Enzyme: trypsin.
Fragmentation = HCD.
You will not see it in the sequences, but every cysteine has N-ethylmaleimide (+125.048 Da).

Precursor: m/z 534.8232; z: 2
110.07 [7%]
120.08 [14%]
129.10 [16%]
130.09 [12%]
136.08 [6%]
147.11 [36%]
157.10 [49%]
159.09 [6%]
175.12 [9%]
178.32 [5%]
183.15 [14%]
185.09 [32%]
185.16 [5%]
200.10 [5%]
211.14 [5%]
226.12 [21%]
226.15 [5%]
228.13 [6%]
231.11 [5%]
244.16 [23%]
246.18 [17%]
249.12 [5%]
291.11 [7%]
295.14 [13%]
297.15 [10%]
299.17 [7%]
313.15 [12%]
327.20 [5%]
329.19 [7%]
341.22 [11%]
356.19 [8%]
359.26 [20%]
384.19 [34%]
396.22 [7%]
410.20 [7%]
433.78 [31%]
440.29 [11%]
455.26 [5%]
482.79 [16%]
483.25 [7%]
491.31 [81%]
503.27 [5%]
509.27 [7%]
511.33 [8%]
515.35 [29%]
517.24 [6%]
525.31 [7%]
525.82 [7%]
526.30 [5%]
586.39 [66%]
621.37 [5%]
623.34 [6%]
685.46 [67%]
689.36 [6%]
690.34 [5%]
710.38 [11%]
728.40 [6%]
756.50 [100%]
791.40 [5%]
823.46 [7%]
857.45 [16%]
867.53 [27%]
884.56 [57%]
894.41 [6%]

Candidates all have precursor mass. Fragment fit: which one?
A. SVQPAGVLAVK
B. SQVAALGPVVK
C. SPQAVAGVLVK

It is C, SPQAVAGVLVK. Series b and y, matched ions: 6 for A, 4 for B and 15 for C.

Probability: 99%
Ion assignments: 129.10 y1-H2O; 130.09 y1-NH3; 147.11 y1; 157.10 a2; 185.09 b2; 200.10 int QA; 226.12 int PQ; 228.13 int VAG; 246.18 y2; 295.14 b3-H2O; 297.15 int PQA; 299.17 int QAV; 313.15 b3; 327.20 int VAGV; 341.22 int AGVL; 356.19 a4; 359.26 y3; 384.19 b4; 396.22 int PQAV; 455.26 a5; 482.79 y10-NH3++; 483.25 b5; 491.31 y10++; 515.35 y5; 525.82 prec-H2O++; 586.39 y6; 685.46 y7; 710.38 b8; 756.50 y8; 823.46 b9; 867.53 y9-NH3; 884.56 y9